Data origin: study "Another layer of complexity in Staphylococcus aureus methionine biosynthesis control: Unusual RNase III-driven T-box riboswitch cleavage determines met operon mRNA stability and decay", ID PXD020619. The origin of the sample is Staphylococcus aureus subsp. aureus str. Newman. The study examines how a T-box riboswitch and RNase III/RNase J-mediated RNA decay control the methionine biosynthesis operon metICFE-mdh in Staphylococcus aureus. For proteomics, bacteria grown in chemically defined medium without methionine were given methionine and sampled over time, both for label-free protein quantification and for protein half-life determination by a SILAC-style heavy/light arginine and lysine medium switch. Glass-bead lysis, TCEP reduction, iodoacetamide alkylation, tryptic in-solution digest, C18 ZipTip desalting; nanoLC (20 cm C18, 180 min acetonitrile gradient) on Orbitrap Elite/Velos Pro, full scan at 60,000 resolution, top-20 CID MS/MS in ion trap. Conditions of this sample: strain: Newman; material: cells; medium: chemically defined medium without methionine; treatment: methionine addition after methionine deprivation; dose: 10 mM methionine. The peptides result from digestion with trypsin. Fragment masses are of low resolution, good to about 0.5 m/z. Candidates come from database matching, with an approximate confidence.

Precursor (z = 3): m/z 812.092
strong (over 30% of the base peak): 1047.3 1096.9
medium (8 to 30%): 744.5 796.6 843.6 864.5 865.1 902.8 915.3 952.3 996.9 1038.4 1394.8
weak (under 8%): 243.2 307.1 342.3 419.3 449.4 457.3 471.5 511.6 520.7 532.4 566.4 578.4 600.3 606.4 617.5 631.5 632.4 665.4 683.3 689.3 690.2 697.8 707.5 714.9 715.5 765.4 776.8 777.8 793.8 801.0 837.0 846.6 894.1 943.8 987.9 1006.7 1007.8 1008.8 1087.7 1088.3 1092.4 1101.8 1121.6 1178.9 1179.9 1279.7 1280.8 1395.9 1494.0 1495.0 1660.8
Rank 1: NKVTYTPHVDTGDYVIVINASK (99%)
PTMs: none
Share of listed intensity explained: 77%
Bonds covered: 13 of 21
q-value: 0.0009
Protein match: Large ribosomal subunit protein uL13 (rplM, A6QJ60)
Precursor neutral mass: 2433.254 Da
Residues whose order the peaks leave open: N1-K2, P7-V9, T11-D13, N19-K22
Peak labels: 419.3 is y4 | 532.4 is y5 | 631.5 is y6 | 744.5 is y7 | 843.6 is y8 | 1006.7 is y9 | 1279.7 is y12 | 1394.8 is y13 | 864.5 is y16(2+) | 915.3 is y17(2+) | 996.9 is y18(2+) | 1047.3 is y19(2+) | 1096.9 is y20(2+) | 243.2 is b2 | 342.3 is b3 | 606.4 is b5 | 707.5 is b6 | 714.9 is b13(2+) | 796.6 is b14(2+) | 902.8 is b16(2+) | 952.3 is b17(2+) | 1008.8 is b18(2+) | 1087.7 is y20-H2O(2+) | 837.0 is b15-H2O(2+) | 1038.4 is y19-H2O(2+) or y19-NH3(2+) | 632.4 is y6 isotope | 1007.8 is y9 isotope | 1280.8 is y12 isotope | 1395.9 is y13 isotope